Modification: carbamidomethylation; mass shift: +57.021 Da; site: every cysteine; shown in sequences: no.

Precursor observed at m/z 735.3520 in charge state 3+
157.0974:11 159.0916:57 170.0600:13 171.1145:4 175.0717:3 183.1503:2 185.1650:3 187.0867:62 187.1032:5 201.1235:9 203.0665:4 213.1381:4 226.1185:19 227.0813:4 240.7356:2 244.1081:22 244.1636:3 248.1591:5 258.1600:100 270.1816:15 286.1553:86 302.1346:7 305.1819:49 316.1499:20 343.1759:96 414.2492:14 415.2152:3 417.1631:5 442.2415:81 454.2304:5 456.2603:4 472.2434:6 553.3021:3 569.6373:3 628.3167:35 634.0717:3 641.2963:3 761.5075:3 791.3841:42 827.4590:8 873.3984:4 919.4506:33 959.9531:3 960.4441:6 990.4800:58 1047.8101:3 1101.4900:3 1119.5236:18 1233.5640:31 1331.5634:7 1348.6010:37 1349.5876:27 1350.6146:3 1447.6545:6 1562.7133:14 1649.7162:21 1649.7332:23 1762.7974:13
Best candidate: VWGVISDVDNEAQYWHGTK
Probability: 0.98
Modified residues: none | Chemical formula: C100H142N26O31 | Error: +0.3 ppm | Species: Nitrososphaera viennensis | Observed mass: 2203.034 Da | Order not fixed by the main ion series: V1-W2, T18-K19
Peaks accounted for: 248.16: y2; 305.18: y3; 628.32: y5; 791.38: y6; 919.45: y7; 990.48: y8; 1119.52: y9; 1233.56: y10; 1348.60: y11; 1447.65: y12; 1562.71: y13; 1649.72: y14; 959.95: y17^2; 286.16: b2; 343.18: b3; 442.24: b4; 1762.80: b15; 1101.49: y9-18; 1331.56: y11-17; 873.40: y15-17^2; 258.16: a2; 414.25: a4; 157.10: GV internal; 175.07: SD-28 internal; 201.12: IS internal; 203.07: SD internal; 244.11: WG internal; 270.18: GVI internal; 302.13: SDV internal; 316.15: ISD internal; 417.16: SDVD internal; 456.26: WGVI internal; 159.09: imm. W

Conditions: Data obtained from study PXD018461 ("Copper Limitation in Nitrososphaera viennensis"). Species sampled: Nitrososphaera viennensis EN76. Sample conditions: strain: EN76; material: cells; treatment: copper limitation (TETA chelator); time: 13 days; extract: TRIzol protein extract. For digestion, trypsin was used. Instrument used: Q Exactive Plus. Charge deconvolution was applied to those fragments whose charge was readable.